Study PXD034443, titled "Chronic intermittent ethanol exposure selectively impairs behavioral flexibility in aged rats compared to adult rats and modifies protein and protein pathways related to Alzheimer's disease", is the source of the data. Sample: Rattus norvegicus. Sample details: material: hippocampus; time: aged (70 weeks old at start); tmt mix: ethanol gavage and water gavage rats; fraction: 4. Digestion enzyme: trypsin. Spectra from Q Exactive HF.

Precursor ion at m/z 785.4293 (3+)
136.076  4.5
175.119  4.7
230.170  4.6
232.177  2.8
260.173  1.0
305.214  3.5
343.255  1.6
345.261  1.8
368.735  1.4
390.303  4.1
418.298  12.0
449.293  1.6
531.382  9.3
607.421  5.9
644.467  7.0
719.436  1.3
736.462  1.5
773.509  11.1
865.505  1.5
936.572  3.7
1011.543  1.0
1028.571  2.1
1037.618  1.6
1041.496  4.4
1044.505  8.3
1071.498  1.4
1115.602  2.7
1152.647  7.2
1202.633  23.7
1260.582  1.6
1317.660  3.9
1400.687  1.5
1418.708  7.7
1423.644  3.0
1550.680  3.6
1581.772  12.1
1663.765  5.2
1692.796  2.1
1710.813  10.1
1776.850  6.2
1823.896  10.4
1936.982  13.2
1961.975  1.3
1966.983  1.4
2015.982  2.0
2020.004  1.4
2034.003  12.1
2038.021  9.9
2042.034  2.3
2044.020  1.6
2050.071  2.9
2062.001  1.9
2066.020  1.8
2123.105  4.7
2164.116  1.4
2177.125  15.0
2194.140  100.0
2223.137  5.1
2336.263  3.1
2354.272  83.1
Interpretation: [TMTpro]-LLLEYTDSSYEEK[TMTpro]R
Assignment confidence: firm
Modified residues: a TMTpro tag on the N-terminus and a TMTpro tag on K13; Molecular formula: C93[13C]14H170N20[15N]4O34; Mass error: -0.1 ppm; Share of listed intensity explained: 54%; Cleavages seen: 13 of 13; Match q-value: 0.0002
Fragment assignments: 175.119: y1; 607.421: y2; 736.462: y3; 368.735: y3^2; 865.505: y4; 1028.571: y5; 1115.602: y6; 1202.633: y7; 1317.660: y8; 1418.708: y9; 1581.772: y10; 1710.813: y11; 1823.896: y12; 1936.982: y13; 418.298: b1; 531.382: b2; 644.467: b3; 773.509: b4; 936.572: b5; 1037.618: b6; 1152.647: b7; 719.436: y3-NH3; 1011.543: y5-NH3; 1400.687: y9-H2O; 1692.796: y11-H2O; 390.303: a1; 2354.272: precursor; 136.076: Imm-Y; 305.214: cleaved tag